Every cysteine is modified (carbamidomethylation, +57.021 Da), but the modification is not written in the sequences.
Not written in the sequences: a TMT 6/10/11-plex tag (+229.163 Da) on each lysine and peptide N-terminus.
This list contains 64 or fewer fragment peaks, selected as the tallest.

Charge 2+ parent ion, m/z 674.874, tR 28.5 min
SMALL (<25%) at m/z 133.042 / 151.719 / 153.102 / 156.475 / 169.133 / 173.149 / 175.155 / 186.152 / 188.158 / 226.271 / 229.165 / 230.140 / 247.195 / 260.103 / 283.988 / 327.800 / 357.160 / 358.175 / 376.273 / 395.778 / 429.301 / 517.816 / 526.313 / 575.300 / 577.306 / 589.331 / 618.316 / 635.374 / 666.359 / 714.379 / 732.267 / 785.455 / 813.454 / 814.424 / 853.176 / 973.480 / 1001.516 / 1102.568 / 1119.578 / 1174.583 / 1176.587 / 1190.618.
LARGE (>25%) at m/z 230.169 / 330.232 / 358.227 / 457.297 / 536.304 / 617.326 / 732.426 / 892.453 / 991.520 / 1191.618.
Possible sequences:
* QVCPVCK (prob. 90%)
Modified residues: only the fixed ones | Molecular formula: C52[13C]8H103N13[15N]2O15S2 | Explained intensity: 72% | Bond coverage: 6 of 6 | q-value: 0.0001 | From protein: E3 ubiquitin-protein ligase RNF185 (RNF185, Q96GF1) | Location: 74-80 | Precursor neutral mass: 1347.733 Da | Residues whose order the peaks leave open: none
Interpreted peaks:
230.169	tag ion
732.426	y4
358.227	b1
536.304	y2
617.326	b3
457.297	b2
892.453	y5
330.232	a1
991.520	y6
376.273	y1
589.331	a3
813.454	b5
429.301	a2
357.160	internal VCP
666.359	prec-NH3(2+)
714.379	b4
785.455	a5
635.374	y3
973.480	b6
133.042	imm. C(cam)

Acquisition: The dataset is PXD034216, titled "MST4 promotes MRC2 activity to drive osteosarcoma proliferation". This sample is of Homo sapiens origin. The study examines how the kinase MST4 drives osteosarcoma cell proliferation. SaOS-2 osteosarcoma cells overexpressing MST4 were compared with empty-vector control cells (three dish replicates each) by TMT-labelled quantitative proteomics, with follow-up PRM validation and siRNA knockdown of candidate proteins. Digestion was done with trypsin. Instrument = Orbitrap Fusion; fragmentation = HCD.